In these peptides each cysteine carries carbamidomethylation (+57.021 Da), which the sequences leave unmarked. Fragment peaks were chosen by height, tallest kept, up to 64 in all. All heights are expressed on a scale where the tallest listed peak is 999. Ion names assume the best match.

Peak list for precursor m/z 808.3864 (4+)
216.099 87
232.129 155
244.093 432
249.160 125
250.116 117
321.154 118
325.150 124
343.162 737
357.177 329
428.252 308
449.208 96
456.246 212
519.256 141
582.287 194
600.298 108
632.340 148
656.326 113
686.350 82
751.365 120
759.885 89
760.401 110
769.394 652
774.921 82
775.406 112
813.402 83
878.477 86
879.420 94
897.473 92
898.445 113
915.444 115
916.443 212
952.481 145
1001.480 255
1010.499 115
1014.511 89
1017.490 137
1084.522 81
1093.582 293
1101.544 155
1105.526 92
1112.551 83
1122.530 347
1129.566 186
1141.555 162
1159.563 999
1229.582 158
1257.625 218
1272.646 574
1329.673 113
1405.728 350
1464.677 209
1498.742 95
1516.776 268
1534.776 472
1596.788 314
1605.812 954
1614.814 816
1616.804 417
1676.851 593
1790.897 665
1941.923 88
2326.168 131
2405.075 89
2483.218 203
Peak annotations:
mz,ion
769.394,y_8
1405.728,y_14
1534.776,y_15
1605.812,y_16
1676.851,y_17
1790.897,y_18
952.481,y_19^2+
519.256,b_4
632.340,b_5
760.401,b_6
1516.776,y_15-H2O
1129.566,y_23-H3PO4^2+
1001.480,b_9-H3PO4
1229.582,b_11-H3PO4
249.160,a_2
343.162,internal-DLN
357.177,internal-IQD
456.246,internal-LDLN
Rank 1: IYQNIQDGS(+79.97)LDLNAAESGVQHKPSAPQGGR (prob. 0.90)
Modified residues: phosphorylation on S9
Elemental formula: C133H213N42O50P
Precursor error: +0.4 ppm
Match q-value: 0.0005
Protein's organism: Homo sapiens
Order not fixed by the main ion series: I1-N4, D7-D11, S17-K22, P23-R30

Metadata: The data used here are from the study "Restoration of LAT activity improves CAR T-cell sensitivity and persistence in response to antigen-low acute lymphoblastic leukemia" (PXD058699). Material from Homo sapiens was analysed. The digesting enzyme was trypsin. The spectra were recorded on Q Exactive HF-X. These are deconvoluted peaks, so an ion of higher charge, the precursor included, can appear at its 1+ m/z.